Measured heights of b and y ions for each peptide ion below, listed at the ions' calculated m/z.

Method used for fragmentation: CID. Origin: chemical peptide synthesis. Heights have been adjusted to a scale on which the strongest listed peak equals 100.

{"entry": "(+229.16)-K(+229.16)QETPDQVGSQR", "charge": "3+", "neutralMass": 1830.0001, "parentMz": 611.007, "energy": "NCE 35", "data": [[175.119, 1, "y1"], [294.218, 3, "b1^2+"], [358.247, 6, "b2^2+"], [422.768, 38, "b3^2+"], [443.723, 2, "y8^2+"], [447.231, 7, "y4"], [473.292, 32, "b4^2+"], [494.246, 1, "y9^2+"], [546.299, 4, "y5"], [558.768, 3, "y10^2+"], [579.332, 100, "b6^2+"], [587.428, 4, "b1"], [643.361, 16, "b7^2+"], [674.358, 33, "y6"], [692.895, 16, "b8^2+"], [721.406, 9, "b9^2+"], [764.922, 4, "b10^2+"], [789.385, 2, "y7"], [828.951, 14, "b11^2+"], [844.529, 2, "b3"], [886.438, 15, "y8"], [945.577, 3, "b4"], [987.485, 7, "y9"], [1244.587, 1, "y11"]]}

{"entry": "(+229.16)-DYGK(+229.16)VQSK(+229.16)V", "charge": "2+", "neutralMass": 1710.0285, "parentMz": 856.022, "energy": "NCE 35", "data": [[345.197, 9, "b1"], [345.721, 1, "y4^2+"], [461.774, 1, "b4^2+"], [475.344, 3, "y2"], [508.260, 4, "b2"], [511.308, 1, "b5^2+"], [562.376, 8, "y3"], [565.282, 2, "b3"], [573.884, 4, "y6^2+"], [575.337, 3, "b6^2+"], [602.395, 5, "y7^2+"], [618.853, 2, "b7^2+"], [683.927, 100, "y8^2+"], [690.435, 12, "y4"], [789.503, 16, "y5"], [797.482, 42, "b8^2+"], [922.540, 11, "b4"], [1021.608, 10, "b5"], [1146.761, 2, "y6"], [1149.667, 7, "b6"], [1203.782, 7, "y7"], [1236.699, 3, "b7"], [1366.846, 11, "y8"]]}

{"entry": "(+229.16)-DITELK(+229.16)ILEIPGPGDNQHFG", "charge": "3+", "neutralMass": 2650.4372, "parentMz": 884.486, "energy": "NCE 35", "data": [[345.197, 2, "b1"], [360.167, 3, "y3"], [458.281, 2, "b2"], [579.860, 7, "b6^2+"], [602.268, 4, "y5"], [636.402, 9, "b7^2+"], [688.371, 8, "b4"], [692.944, 16, "b8^2+"], [757.466, 72, "b9^2+"], [801.456, 16, "b5"], [814.008, 100, "b10^2+"], [862.534, 5, "b11^2+"], [871.369, 3, "y8"], [891.045, 3, "b12^2+"], [928.391, 3, "y9"], [982.544, 1, "y16^2+"], [1025.443, 34, "y10"], [1082.617, 7, "b16^2+"], [1097.589, 1, "y18^2+"], [1138.528, 6, "y11"], [1146.646, 16, "b17^2+"], [1154.131, 2, "y19^2+"], [1267.570, 1, "y12"], [1380.654, 1, "y13"], [1513.924, 1, "b9"], [1627.008, 4, "b10"]]}

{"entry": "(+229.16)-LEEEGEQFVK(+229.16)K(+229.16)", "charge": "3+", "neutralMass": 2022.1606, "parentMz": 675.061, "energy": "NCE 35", "data": [[343.254, 25, "b1"], [367.270, 17, "y2^2+"], [376.276, 60, "y1"], [416.805, 19, "y3^2+"], [472.297, 40, "b2"], [490.339, 40, "y4^2+"], [554.368, 100, "y5^2+"], [601.339, 35, "b3"], [618.889, 11, "y6^2+"], [647.400, 59, "y7^2+"], [711.922, 48, "y8^2+"], [730.382, 40, "b4"], [733.534, 37, "y2"], [776.443, 64, "y9^2+"], [787.404, 15, "b5"], [824.453, 63, "b10^2+"], [832.602, 33, "y3"], [840.964, 66, "y10^2+"], [916.446, 42, "b6"], [979.670, 16, "y4"], [1044.505, 20, "b7"], [1107.729, 3, "y5"], [1191.573, 13, "b8"], [1290.641, 8, "b9"], [1293.793, 3, "y7"]]}

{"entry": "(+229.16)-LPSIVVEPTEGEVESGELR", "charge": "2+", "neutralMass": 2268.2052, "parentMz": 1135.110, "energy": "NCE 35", "data": [[343.254, 15, "b1"], [440.307, 2, "b2"], [474.267, 4, "y4"], [527.339, 4, "b3"], [561.299, 9, "y5"], [640.423, 16, "b4"], [690.342, 2, "y6"], [716.334, 2, "y13^2+"], [739.492, 22, "b5"], [789.410, 11, "y7"], [838.560, 22, "b6"], [915.460, 2, "y17^2+"], [918.453, 3, "y8"], [963.986, 6, "y18^2+"], [967.603, 56, "b7"], [975.474, 22, "y9"], [1064.655, 3, "b8"], [1104.517, 5, "y10"], [1205.564, 4, "y11"], [1294.746, 8, "b10"], [1302.617, 100, "y12"], [1351.767, 2, "b11"], [1431.660, 37, "y13"], [1480.810, 10, "b12"], [1530.728, 32, "y14"], [1579.878, 3, "b13"], [1629.797, 23, "y15"], [1708.921, 10, "b14"], [1742.881, 4, "y16"], [1795.953, 1, "b15"], [1829.913, 3, "y17"], [1926.965, 81, "y18"], [1982.017, 5, "b17"]]}

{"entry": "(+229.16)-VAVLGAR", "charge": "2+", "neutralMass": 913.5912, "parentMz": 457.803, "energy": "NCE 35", "data": [[175.119, 63, "y1"], [246.156, 4, "y2"], [258.169, 2, "y5^2+"], [293.687, 1, "y6^2+"], [303.178, 7, "y3"], [329.239, 55, "b1"], [400.276, 48, "b2"], [416.262, 41, "y4"], [499.344, 93, "b3"], [515.330, 37, "y5"], [586.367, 100, "y6"], [612.428, 75, "b4"], [669.450, 85, "b5"], [740.487, 77, "b6"]]}

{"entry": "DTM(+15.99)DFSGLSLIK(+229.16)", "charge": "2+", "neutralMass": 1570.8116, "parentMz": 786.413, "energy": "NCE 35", "data": [[364.117, 2, "b3"], [376.276, 100, "y1"], [430.294, 4, "y6^2+"], [473.810, 5, "y7^2+"], [479.144, 6, "b4"], [489.360, 92, "y2"], [547.345, 3, "y8^2+"], [602.444, 40, "y3"], [604.858, 4, "y9^2+"], [626.213, 15, "b5"], [678.376, 12, "y10^2+"], [689.476, 69, "y4"], [713.245, 33, "b6"], [728.900, 19, "y11^2+"], [770.266, 49, "b7"], [802.560, 12, "y5"], [859.581, 28, "y6"], [883.350, 41, "b8"], [946.613, 29, "y7"], [970.382, 18, "b9"], [1083.466, 28, "b10"], [1093.682, 6, "y8"], [1196.550, 52, "b11"], [1208.709, 3, "y9"]]}

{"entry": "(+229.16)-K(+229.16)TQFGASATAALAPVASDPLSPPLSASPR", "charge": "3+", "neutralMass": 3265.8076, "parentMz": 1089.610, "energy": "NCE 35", "data": [[359.204, 2, "y3"], [517.273, 3, "y5"], [587.428, 1, "b1"], [589.850, 2, "b7^2+"], [625.369, 4, "b8^2+"], [675.893, 4, "b9^2+"], [688.476, 1, "b2"], [697.867, 2, "y14^2+"], [711.411, 13, "b10^2+"], [727.410, 2, "y7"], [746.930, 31, "b11^2+"], [747.402, 6, "y15^2+"], [795.928, 15, "y16^2+"], [803.472, 54, "b12^2+"], [824.462, 41, "y8"], [831.446, 7, "y17^2+"], [838.990, 100, "b13^2+"], [887.517, 2, "b14^2+"], [911.495, 9, "y9"], [923.507, 3, "y19^2+"], [937.051, 8, "b15^2+"], [959.026, 3, "y20^2+"], [963.603, 4, "b4"], [972.570, 20, "b16^2+"], [1016.086, 21, "b17^2+"], [1024.579, 2, "y10"], [1045.068, 6, "y22^2+"], [1073.599, 33, "b18^2+"], [1121.631, 37, "y11"], [1124.103, 3, "y24^2+"], [1178.693, 15, "b7"], [1222.183, 49, "b21^2+"], [1236.658, 10, "y12"], [1249.730, 1, "b8"], [1270.710, 1, "b22^2+"], [1323.690, 16, "y13"], [1340.701, 2, "y28^2+"], [1350.778, 1, "b9"], [1375.778, 4, "b24^2+"], [1394.727, 8, "y14"], [1419.294, 2, "b25^2+"], [1421.815, 2, "b10"], [1454.813, 15, "b26^2+"], [1492.852, 2, "b11"], [1493.796, 4, "y15"], [1498.329, 12, "b27^2+"], [1546.855, 3, "b28^2+"], [1590.849, 67, "y16"], [1605.937, 7, "b12"], [1661.886, 12, "y17"], [1676.974, 19, "b13"], [1774.970, 2, "y18"], [1846.007, 2, "y19"]]}